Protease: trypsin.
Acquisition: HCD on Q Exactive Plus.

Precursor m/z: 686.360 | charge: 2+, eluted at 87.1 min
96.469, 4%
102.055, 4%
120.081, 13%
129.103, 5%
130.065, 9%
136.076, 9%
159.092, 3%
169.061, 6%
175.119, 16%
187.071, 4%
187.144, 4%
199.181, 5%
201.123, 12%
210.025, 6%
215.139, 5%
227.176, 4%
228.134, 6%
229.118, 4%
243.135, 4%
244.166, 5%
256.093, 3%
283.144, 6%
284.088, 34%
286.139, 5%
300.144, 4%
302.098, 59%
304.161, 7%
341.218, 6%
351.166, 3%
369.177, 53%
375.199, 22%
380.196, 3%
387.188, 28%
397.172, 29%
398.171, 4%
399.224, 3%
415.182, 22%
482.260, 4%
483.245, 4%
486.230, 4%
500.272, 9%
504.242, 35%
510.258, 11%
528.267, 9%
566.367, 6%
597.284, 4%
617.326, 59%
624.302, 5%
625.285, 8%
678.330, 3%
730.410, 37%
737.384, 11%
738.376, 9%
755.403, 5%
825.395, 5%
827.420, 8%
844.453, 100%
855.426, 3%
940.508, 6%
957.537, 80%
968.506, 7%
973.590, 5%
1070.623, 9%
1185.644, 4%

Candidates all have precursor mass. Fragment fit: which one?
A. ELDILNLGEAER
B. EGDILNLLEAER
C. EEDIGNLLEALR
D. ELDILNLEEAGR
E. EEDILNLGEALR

Select B (EGDILNLLEAER). Matched b and y ions per candidate: 5 for A, 14 for B, 1 for C, 3 for D and 2 for E.

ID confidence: 99%
Peaks accounted for: {"102.055": "a1", "169.061": "b2-H2O", "175.119": "y1", "187.071": "b2", "199.181": "int. IL-CO", "201.123": "int. DI-CO", "215.139": "int. LE-CO", "227.176": "int. IL", "228.134": "int. LN", "229.118": "int. DI", "243.135": "int. LE", "284.088": "b3-H2O", "286.139": "int. GDI", "302.098": "b3", "304.161": "y2", "341.218": "int. ILN", "375.199": "y3", "387.188": "a4", "397.172": "b4-H2O", "399.224": "int. GDIL", "415.182": "b4", "486.230": "y4-H2O", "500.272": "a5", "504.242": "y4", "510.258": "b5-H2O", "528.267": "b5", "617.326": "y5", "624.302": "b6-H2O", "625.285": "b6-NH3", "730.410": "y6", "737.384": "b7-H2O", "827.420": "y7-NH3", "844.453": "y7", "940.508": "y8-NH3", "957.537": "y8", "1070.623": "y9", "1185.644": "y10"}